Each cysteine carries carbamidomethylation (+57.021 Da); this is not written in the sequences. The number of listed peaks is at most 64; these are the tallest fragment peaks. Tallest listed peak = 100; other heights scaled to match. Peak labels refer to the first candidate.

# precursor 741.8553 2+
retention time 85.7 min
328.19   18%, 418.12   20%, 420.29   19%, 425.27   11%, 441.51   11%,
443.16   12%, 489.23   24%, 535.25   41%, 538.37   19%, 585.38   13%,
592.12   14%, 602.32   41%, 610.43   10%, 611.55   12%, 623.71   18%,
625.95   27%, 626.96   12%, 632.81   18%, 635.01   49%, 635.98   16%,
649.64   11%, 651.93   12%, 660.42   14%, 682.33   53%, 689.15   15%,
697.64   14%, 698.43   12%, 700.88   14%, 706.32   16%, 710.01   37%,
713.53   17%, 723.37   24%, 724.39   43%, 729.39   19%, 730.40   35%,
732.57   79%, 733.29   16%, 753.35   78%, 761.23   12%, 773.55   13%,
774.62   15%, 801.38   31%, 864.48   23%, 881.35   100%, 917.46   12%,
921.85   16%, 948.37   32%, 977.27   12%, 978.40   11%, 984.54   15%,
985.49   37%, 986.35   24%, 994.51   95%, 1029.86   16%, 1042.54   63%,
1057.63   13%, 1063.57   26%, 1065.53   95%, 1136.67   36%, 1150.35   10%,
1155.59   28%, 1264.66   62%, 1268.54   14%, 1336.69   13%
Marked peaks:
y3 +SWK 420.29
y4 +D 535.25
y5 +F 682.33
y6 +A 753.35
y7 +Q 881.35
y7^2+ 441.51
y8 +L 994.51
y9 +A 1065.53
y10 +A 1136.67
y11 +Q 1264.66
y11^2+ 632.81
y12^2+ +M(ox) 706.32
b4 418.12
b5 +A 489.23
b6 +L 602.32
b7 +Q 730.40
b8 +A 801.38
b9 +F 948.37
b10 +D 1063.57
b12 +SW 1336.69
b6-NH3 585.38
prec-H2O^2+ 732.57
Matches: {"AM(ox)QAALQAFDSWK": "99%"}
Modified residues: oxidation on M2
Molecular formula: C66H99N17O20S
Intensity explained: 54%
Protein match: 1-pyrroline-5-carboxylate dehydrogenase (rocA, P39634)
Precursor neutral mass: 1481.696 Da

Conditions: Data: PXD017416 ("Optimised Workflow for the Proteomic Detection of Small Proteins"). The origin of the sample is Bacillus subtilis subsp. subtilis str. 168. Recorded for this sample: strain: 168 trp+; material: cells; extract: trypsin digest; method: LTQ Orbitrap Elite, CID. The digesting enzyme was trypsin. Which fragmentation method? CID. Fragment tolerance: 0.5 m/z.